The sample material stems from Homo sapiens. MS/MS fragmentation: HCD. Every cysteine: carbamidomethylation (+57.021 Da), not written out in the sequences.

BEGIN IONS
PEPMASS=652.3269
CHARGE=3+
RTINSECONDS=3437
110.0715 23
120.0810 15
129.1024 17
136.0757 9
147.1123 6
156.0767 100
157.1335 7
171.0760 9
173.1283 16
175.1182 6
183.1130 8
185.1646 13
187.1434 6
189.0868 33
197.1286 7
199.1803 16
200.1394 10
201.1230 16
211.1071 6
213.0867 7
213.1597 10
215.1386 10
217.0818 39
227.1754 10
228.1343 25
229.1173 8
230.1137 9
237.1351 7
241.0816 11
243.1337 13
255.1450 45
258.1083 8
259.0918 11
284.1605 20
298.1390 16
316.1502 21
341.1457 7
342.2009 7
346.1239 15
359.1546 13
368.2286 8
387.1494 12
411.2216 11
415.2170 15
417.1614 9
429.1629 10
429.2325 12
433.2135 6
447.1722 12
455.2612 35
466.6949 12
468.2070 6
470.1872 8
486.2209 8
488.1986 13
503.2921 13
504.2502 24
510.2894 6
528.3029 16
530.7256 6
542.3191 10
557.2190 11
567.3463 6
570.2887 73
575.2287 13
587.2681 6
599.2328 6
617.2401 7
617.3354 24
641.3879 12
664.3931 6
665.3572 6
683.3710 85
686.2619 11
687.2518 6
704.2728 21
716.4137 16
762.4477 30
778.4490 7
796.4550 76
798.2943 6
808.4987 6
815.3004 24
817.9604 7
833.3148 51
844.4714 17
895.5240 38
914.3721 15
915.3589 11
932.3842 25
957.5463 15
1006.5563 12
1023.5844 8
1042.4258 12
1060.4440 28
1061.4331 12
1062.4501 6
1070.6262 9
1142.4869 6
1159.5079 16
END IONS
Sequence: SEETQEEVQVLLDSLVH
Match confidence: high
Mods: none
Calculated mass: 1953.9531 Da
Mass error: +2.9 ppm
Explained intensity: 73%
Stretches of unproven order: S1-E2
Annotation: 156.0767 y1, 683.3710 y6, 796.4550 y7, 570.2887 y5, 833.3148 b7, 255.1450 y2, 217.0818 b2, 895.5240 y8, 455.2612 y4, 189.0868 a2, 1060.4440 b9, 228.1343 y4^2+, 932.3842 b8, 815.3004 b7-H2O, 110.0715 Imm-H, 704.2728 b6, 316.1502 internal-LDS, 1159.5079 b10, 199.1803 internal-LL-CO, 298.1390 internal-LDS-H2O, 173.1283 internal-SL-CO, 201.1230 internal-SL, 346.1239 b3, 914.3721 b8-H2O, 415.2170 internal-DSLV, 503.2921 y9-H2O^2+, 575.2287 b5, 185.1646 internal-VL-CO, 488.1986 internal-EETQ, 359.1546 internal-ETQ, 1006.5563 y9-NH3, 429.2325 internal-LLDS, 387.1494 internal-QEE, 447.1722 b4, 1042.4258 b9-H2O, 259.0918 internal-EE, 686.2619 b6-H2O, 557.2190 b5-H2O, 915.3589 b8-NH3, 241.0816 internal-EE-H2O, 213.1597 internal-VL, 227.1754 internal-LL, 429.1629 b4-H2O, 230.1137 internal-TQ, 258.1083 internal-QE, 368.2286 y3, 183.1130 internal-SL-H2O, 1023.5844 y9, 229.1173 internal-EV, 486.2209 internal-QEEV, 342.2009 internal-LLD, 237.1351 y2-H2O, 341.1457 internal-ETQ-H2O, 778.4490 y7-H2O, 687.2518 b6-NH3, 665.3572 y6-H2O, 211.1071 internal-EV-H2O, 1142.4869 b10-NH3